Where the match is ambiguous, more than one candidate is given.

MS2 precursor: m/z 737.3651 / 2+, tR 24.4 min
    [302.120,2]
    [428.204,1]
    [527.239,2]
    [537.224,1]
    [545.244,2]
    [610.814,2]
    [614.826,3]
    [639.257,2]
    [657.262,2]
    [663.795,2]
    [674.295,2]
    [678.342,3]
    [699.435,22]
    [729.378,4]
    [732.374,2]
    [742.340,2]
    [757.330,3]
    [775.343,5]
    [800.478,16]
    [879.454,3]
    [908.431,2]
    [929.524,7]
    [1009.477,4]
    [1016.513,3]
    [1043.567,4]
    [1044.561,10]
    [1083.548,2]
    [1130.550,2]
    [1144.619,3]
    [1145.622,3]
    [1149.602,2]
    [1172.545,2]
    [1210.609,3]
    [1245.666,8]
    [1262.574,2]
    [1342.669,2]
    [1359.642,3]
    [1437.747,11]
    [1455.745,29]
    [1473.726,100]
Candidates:
1) EITNHFVSELER - 0.90
Modified residues: none; Elemental formula: C64H100N18O22; Cleavages seen: 4 of 11; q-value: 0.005; Precursor neutral mass: 1472.716 Da; Order not fixed by the main ion series: E1-T3, V7-R12
What each peak is: 1473.726 is precursor | 1016.513 is y8 | 879.454 is y7 | 732.374 is y6 | 1130.550 is y9 | 742.340 is b6

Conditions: Taxon: Periconia digitata. Recorded for this sample: strain: Y3 (CNCM I-4278); material: mycelium. The proteins had been digested by trypsin. The instrument used was timsTOF Pro.